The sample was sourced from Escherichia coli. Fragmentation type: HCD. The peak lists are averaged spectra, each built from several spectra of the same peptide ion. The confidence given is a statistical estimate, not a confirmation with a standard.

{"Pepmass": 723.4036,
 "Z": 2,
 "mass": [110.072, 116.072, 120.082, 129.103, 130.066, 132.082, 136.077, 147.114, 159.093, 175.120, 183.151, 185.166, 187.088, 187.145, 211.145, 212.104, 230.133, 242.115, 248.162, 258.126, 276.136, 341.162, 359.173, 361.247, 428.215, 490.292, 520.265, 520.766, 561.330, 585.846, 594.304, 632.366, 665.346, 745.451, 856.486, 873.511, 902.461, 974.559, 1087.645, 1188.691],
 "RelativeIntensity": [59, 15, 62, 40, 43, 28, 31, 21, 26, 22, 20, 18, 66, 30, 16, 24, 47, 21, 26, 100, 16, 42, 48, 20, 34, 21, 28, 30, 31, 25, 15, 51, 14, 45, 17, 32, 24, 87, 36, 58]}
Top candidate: AWTLTQLAAELTK [99%]
Theoretical neutral mass: 1444.7926 Da
Matched intensity: 56%
Protein: Quinone oxidoreductase 2 (qorB, P39315)
Stretches of unproven order: A1-W2
Assignments:
ion	m/z
y1-H2O	129.103
y1	147.114
imm W	159.093
a2	230.133
y2	248.162
b2	258.126
b3-H2O	341.162
b3	359.173
y3	361.247
y4	490.292
y5	561.330
y11-H2O 2+	585.846
y6	632.366
y7	745.451
y8-NH3	856.486
y8	873.511
y9	974.559
y10	1087.645
y11	1188.691